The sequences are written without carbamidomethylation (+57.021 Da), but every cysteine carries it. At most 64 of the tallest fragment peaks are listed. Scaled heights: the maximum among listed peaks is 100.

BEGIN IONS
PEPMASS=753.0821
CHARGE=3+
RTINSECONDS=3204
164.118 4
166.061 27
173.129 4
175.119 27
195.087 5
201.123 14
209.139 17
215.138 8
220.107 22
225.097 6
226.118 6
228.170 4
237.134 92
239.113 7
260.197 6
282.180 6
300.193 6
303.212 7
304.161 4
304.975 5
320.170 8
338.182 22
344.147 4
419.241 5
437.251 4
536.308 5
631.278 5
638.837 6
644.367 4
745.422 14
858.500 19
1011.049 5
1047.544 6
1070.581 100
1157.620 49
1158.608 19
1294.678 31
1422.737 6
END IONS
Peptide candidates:
1. VHTVVISVQHSPDITVEQLR (confident, 99%)
Formula: C99H165N29O31 | Precursor mass error: +0.8 ppm | Backbone bonds with an ion: 11 of 19 | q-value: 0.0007 | Protein match: S-adenosylmethionine synthase (DPMN_024154, A0A9D4RC16) | Position in protein: 220-239 | Species: Dreissena polymorpha | Residues whose order the peaks leave open: V1-H2, V5-V8, P12-D13, V16-L19
Assignments:
1070.581	y9
237.134	b2
1157.620	y10
1294.678	y11
175.119	y1
338.182	b3
858.500	y7
209.139	a2
201.123	internal-TV
745.422	y6
215.138	internal-IT
320.170	b3-H2O
239.113	internal-HT
300.193	internal-TVV
282.180	internal-TVV-H2O
1422.737	y12
225.097	internal-HS
638.837	y11-H2O^2+
419.241	b4-H2O
1011.049	y18^2+
644.367	y5
437.251	b4
173.129	internal-TV-CO

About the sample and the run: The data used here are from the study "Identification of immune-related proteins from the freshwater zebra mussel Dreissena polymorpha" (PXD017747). Material from Dreissena polymorpha was analysed. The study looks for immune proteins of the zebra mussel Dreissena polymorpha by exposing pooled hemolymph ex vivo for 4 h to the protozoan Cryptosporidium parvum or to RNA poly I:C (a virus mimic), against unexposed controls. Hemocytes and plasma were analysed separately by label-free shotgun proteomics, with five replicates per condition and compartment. The proteins had been digested by trypsin. For these measurements the instrument was Q Exactive HF.